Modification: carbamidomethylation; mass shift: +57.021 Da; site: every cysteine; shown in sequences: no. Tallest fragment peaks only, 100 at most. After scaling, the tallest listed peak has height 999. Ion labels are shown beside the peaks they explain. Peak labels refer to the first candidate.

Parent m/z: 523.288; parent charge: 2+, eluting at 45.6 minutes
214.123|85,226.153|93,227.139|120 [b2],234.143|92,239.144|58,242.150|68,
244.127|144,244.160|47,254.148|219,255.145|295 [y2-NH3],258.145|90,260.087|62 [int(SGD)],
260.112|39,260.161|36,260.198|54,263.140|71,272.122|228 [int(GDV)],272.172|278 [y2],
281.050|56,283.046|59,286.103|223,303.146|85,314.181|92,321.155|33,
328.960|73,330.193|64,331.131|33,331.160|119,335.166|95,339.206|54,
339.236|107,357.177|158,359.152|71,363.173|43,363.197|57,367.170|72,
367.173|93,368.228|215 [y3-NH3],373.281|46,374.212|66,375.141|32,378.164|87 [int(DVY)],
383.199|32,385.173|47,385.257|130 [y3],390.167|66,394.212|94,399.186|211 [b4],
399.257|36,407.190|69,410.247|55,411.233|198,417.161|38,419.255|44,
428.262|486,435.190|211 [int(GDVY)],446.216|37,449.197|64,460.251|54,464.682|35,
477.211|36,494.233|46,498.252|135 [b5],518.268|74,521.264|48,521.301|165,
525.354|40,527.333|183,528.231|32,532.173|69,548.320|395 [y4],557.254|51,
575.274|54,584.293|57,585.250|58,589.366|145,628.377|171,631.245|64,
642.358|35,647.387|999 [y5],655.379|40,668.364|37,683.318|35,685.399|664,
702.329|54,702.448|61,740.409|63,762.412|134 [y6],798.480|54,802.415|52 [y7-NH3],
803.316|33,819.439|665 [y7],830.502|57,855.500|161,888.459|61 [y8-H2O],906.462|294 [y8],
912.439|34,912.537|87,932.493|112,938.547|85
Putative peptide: [Delta:H(2)C(2)]-ISGDVYIPR
Assignment confidence: 0.85
Alternative assignments: nothing close
PTMs: an acetaldehyde adduct on the N-terminus | Calculated mass: 1044.5604 Da | Explained intensity: 39% | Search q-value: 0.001 | Protein: V-type proton ATPase catalytic subunit A (VHA-A, O23654) | Neutral mass: 1044.561 Da | Residues the ladder does not order: P8-R9

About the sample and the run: Sample: Arabidopsis thaliana. The sample: extract: IgG bead affinity purification, in-gel tryptic digest. Peptides were produced with trypsin as the protease. The instrument was maXis.